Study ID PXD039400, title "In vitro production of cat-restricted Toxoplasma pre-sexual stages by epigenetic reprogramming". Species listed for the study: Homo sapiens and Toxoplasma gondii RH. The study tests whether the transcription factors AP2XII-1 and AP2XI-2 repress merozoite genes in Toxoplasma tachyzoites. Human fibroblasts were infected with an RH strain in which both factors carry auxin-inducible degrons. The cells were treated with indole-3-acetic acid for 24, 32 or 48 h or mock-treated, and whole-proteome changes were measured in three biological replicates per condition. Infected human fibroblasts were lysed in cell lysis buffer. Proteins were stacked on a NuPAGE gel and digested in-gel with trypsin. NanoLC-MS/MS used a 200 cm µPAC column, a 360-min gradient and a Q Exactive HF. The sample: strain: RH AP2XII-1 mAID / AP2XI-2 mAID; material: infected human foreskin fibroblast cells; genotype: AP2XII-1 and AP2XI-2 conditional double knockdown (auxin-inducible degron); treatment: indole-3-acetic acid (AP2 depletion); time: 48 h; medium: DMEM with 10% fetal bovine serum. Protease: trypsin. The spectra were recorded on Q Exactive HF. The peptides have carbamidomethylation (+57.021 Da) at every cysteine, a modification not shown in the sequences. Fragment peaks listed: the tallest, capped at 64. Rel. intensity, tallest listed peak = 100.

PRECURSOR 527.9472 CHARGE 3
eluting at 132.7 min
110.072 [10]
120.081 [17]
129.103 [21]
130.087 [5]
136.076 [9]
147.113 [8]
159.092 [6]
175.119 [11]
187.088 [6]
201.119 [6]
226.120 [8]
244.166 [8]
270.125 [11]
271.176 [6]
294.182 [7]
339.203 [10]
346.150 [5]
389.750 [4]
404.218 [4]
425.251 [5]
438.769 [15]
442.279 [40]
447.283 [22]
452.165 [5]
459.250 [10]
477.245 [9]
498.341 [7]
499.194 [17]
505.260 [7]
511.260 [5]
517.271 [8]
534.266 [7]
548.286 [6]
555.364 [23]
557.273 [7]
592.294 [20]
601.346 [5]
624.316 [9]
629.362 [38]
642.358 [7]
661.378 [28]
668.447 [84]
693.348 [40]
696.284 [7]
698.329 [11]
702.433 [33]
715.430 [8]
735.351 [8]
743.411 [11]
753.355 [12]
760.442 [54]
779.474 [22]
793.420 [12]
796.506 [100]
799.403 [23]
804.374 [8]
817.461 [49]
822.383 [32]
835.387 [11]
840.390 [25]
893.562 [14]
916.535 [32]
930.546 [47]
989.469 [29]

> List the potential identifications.
HPELFESLGISQPK
Estimated probability: 0.99

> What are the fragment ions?
mz,ion
629.362,y6
822.383,b7-H2O
840.390,b7
129.103,y1-H2O
120.081,F immonium
753.355,b6
110.072,H immonium
477.245,b4
624.316,b5
244.166,y2
735.351,b6-H2O
147.113,y1
346.150,b3-H2O
130.087,y1-NH3